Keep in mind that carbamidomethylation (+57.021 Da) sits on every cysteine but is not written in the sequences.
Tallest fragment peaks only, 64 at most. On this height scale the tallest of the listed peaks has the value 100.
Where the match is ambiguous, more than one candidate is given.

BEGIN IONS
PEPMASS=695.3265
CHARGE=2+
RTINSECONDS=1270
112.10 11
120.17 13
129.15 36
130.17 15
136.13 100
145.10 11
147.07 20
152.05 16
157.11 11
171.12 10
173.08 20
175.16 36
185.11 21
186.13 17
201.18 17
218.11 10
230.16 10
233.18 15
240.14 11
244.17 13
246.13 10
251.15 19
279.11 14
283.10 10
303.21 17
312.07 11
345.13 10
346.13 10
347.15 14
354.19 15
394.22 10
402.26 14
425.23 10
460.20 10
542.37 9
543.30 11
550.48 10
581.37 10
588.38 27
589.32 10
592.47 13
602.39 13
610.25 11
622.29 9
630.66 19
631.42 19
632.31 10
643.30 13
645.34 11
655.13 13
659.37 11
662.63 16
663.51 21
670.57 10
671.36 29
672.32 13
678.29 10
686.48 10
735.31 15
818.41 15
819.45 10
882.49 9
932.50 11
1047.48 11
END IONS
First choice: YDDNFM(ox)SVVRK
Reliability: 99%
Alternatives: -
PTMs: oxidation on M6 | Precursor mass error: -0.7 ppm | Explained intensity: 23% | Backbone bonds with an ion: 8 of 10 | From protein: D-galactose/methyl-galactoside binding periplasmic protein MglB (mglB, P0AEE5) | Location: 35-45 | Residues the ladder does not order: Y1-D2, S7-V8
Assigned peaks:
  129.15 y1-H2O
  588.38 y5
  147.07 y1
  251.15 a2
  303.21 y2
  735.31 y6
  402.26 y3
  279.11 b2
  655.13 b5
  120.17 imm F
  394.22 b3
  589.32 y5 isotope
  686.48 prec-H2O++
  882.49 y7

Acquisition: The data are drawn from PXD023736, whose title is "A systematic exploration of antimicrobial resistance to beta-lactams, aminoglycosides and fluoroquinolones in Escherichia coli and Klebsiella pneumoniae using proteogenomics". The sample was sourced from Escherichia coli. The sample: material: cell pellet; medium: Mueller-Hinton II broth; time: overnight culture. The protein sample was treated with trypsin for digestion. Acquired on Orbitrap Fusion Lumos with HCD. Low-resolution MS/MS; allow 0.5 m/z on fragment masses.